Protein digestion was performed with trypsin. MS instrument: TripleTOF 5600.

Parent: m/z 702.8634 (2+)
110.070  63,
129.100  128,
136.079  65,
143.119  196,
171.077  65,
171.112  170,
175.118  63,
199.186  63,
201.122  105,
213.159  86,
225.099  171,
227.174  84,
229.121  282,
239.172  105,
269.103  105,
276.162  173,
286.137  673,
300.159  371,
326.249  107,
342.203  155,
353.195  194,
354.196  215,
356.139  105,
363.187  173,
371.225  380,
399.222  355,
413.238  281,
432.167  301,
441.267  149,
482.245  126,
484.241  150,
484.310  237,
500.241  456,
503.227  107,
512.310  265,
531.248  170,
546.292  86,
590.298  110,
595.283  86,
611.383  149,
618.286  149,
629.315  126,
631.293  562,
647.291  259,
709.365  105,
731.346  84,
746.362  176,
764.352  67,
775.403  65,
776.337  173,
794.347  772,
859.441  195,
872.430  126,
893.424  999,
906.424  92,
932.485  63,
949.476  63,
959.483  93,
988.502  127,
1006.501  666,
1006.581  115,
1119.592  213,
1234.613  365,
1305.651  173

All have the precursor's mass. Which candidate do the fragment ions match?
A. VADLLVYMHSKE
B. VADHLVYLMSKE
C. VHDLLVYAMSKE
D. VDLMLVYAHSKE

A, peptide VADLLVYMHSKE.

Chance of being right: 99%
Ions assigned: imm(H) at 110.07, a2 at 143.12, b2 at 171.11, int. LV at 213.16, int. HS at 225.10, int. LL at 227.17, b3 at 286.14, int. DLL at 342.20, int. HSK at 353.20, int. MHS at 356.14, y3 at 363.19, a4 at 371.23, b4 at 399.22, int. ADLL at 413.24, int. YMH at 432.17, int. DLLV at 441.27, y4-H2O at 482.25, a5 at 484.31, y4 at 500.24, b5 at 512.31, b6 at 611.38, y5 at 631.29, y6-H2O at 776.34, y6 at 794.35, y7 at 893.42, y8-H2O at 988.50, y8 at 1006.50, y9 at 1119.59, y10 at 1234.61, y11 at 1305.65